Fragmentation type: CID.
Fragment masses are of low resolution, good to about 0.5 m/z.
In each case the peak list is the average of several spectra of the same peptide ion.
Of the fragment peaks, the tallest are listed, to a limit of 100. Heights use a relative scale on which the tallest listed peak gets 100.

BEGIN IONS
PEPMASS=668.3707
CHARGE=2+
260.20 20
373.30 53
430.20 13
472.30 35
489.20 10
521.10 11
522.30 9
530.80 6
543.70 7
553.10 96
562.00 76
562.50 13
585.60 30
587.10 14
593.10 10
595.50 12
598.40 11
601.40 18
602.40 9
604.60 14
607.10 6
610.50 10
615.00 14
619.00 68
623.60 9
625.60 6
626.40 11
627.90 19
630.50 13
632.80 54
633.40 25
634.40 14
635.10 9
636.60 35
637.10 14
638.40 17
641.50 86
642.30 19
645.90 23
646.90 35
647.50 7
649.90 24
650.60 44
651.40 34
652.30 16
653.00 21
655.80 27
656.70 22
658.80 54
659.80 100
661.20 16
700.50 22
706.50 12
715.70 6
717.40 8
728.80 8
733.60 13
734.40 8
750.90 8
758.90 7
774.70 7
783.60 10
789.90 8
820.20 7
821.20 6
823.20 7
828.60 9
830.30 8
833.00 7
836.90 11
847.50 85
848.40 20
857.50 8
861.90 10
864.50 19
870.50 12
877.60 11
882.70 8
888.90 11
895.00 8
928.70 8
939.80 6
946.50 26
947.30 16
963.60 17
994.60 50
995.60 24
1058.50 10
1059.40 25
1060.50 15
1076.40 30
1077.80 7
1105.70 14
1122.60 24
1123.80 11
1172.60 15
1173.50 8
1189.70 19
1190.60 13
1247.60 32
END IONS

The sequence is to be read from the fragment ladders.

A neutral mass of 1334.727 Da follows from the precursor at m/z 668.3707 with charge 2+.

y series | from C-terminus | start H2O + H+ (19.018):
y2 260.20: +241.18 = a mass that would fit K/Q + L/I
y3 373.30: +113.10 = L/I
y4 472.30: +99.00 = V
y6 700.50: +228.20 = a mass that would fit D + L/I, or E + V, or M + P, or N + N
y7 847.50: +147.00 = F
y8 994.60: +147.10 = perhaps F, or M(+15.99)
y9 1122.60: +128.00 = K/Q
What remains between the final y ion and the whole peptide (MH+)? 213.13 = a mass that would fit G + R, or N + V

b series, read from the N-terminus, starting from a proton (1.007):
b 489.20: +488.19 = a gap (residues unknown)
b 864.50: +375.30 = a gap (residues unknown)
b 963.60: +99.10 = V
b 1189.70: +226.10 = a mass that would fit E + P, or L/I + L/I
The last b ion falls 128.02 short of MH+ minus water, which corresponds to K/Q

b 1189.70 plus y 260.20 differs from the neutral mass plus two protons by 113.16 = L/I

These steps get as far as {213.13}(K/Q){147.10}F{228.20}VLL(K/Q), leaving the gaps open. Any L could be I.

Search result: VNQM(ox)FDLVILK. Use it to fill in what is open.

Gap 213.13 -> VN (213.111)
Gap 147.10 -> M(ox) (147.035)
Gap 228.20 -> DL (228.111)
Calculated mass 1334.727 Da; observed 1334.727 Da.

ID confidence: 0.99
Fragment matches:
y2 260.20
y3 373.30
y4 472.30
b4 489.20
y9 2+ 562.00
y10 2+ 619.00
parent-H2O 2+ 659.80
y6 700.50
y7 847.50
y7 M+1 848.40
b7 864.50
b8 963.60
y8 994.60
y8 M+1 995.60
b9-H2O 1058.50
y9 1122.60
b10-NH3 1172.60
b10-NH3 M+1 1173.50
b10 1189.70
b10 M+1 1190.60